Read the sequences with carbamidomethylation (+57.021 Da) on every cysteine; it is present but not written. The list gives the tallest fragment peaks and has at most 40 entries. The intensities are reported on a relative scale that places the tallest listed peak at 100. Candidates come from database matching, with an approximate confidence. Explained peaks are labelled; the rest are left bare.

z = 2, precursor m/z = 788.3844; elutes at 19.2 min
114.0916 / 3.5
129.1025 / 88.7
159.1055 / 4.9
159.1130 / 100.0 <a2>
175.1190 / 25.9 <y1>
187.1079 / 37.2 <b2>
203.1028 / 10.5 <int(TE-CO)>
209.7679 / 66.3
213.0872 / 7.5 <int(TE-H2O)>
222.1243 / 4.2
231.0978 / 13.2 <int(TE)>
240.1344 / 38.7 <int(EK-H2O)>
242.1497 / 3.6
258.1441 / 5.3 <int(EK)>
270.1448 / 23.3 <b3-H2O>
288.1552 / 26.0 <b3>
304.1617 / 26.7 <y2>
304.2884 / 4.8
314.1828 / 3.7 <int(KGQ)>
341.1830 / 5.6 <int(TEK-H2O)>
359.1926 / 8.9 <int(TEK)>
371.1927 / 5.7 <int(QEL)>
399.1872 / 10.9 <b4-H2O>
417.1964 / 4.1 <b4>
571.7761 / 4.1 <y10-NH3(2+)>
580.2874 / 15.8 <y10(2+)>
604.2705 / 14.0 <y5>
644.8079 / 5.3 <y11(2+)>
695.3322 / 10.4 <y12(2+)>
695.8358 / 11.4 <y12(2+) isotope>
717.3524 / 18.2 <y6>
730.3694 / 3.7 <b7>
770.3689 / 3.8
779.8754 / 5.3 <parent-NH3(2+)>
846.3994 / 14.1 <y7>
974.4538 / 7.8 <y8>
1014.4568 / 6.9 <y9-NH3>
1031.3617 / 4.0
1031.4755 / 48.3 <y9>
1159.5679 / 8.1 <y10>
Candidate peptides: {"SVTEKGQELGNEER": "very strong, 99%"}
Elemental formula: C63H106N20O27
Theoretical neutral mass: 1574.7536 Da
Error: +0.4 ppm
Intensity explained: 74%
Cleavages seen: 10 of 13
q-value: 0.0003
Measured neutral mass: 1574.754 Da
Residues the ladder does not order: S1-V2, G10-E12

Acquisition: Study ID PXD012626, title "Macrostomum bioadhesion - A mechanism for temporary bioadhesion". Material from Macrostomum lignano was analysed. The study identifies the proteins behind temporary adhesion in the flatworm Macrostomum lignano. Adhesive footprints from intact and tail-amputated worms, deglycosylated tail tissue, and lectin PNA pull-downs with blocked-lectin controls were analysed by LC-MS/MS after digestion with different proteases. The sample: strain: DV1. Proteins were digested with trypsin. Acquisition details: instrument Q Exactive, fragmentation HCD.